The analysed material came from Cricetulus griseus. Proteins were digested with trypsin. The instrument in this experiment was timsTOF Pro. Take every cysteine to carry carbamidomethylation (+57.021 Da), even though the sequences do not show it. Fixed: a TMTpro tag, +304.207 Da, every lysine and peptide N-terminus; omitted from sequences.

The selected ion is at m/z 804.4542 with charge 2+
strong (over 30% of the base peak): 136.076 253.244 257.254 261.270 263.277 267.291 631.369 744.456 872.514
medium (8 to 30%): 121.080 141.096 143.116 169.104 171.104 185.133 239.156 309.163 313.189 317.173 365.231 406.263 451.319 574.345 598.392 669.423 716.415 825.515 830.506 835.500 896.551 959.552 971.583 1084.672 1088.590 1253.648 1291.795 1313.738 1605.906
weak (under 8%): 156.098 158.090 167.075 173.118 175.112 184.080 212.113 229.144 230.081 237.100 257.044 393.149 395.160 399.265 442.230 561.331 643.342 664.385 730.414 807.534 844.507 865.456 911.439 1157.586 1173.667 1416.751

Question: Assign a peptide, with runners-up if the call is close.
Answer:
#1 TPAGLQVLNDYL, secure, 99%

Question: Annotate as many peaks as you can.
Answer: 872.51: b6, 136.08: imm Y, 744.46: b5, 631.37: b4, 971.58: b7, 574.35: b3, 406.26: b1, 1313.74: b10, 1084.67: b8, 442.23: int(VLND)

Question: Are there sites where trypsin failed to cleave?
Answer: None were missed.

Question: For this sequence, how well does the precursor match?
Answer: Error +2.9 ppm vs. calculated m/z 804.4518.

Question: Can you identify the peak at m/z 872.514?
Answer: At m/z 872.514 the ion is b6, which denotes the first 6 residues (TPAGLQ), charge 1+.

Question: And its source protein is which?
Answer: Elongation factor 1-beta (Eef1b2, A0A3L7IBK4), residues 8 to 19 (shared; other genes: 1).